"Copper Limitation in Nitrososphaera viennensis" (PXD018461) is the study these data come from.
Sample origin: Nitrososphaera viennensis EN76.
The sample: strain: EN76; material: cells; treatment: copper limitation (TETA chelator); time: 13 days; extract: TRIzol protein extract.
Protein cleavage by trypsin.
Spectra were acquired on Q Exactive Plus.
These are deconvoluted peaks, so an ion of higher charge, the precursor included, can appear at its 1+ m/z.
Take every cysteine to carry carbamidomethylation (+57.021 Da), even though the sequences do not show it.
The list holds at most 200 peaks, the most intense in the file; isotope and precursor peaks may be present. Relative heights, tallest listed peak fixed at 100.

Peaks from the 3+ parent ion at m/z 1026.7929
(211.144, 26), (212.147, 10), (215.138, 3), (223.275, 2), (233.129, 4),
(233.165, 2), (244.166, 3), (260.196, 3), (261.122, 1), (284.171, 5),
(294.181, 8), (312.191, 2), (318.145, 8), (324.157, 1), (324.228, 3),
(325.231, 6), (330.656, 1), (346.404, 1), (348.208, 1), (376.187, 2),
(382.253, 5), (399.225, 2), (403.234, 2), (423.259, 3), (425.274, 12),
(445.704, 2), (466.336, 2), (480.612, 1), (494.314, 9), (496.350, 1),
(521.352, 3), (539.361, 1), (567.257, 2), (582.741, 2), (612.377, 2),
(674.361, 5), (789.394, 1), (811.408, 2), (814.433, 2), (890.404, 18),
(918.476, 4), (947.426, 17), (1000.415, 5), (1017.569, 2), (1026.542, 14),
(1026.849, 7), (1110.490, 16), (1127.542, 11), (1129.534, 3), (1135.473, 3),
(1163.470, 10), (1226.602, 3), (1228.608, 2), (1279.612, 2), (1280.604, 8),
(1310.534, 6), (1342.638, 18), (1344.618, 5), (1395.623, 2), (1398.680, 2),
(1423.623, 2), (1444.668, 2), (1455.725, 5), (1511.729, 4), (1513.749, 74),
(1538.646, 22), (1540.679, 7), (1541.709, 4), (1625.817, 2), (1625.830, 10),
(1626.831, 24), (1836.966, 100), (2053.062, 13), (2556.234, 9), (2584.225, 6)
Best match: RDPSDNEWYFIDPYGIYGPPECYPK
Confidence in the match: 0.90
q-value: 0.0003; Protein match: Uncharacterized protein (NVIE_011220, A0A060HIK0); Organism: Nitrososphaera viennensis; Observed mass: 3077.357 Da; Order taken from the database: R1-W8, P13-Y14, G15-I16, P19-E21, C22-Y23, P24-K25
Fragment assignments:
y2 244.166
PYG internal 318.145
PPE internal 324.157
FID internal 376.187
y7++ 445.704
y4 567.257
y7 890.404
y8 947.426
b8 1000.415
y9 1110.490
a9 1135.473
b9 1163.470
y11 1280.604
b10 1310.534
a11 1395.623
b11 1423.623
b12 1538.646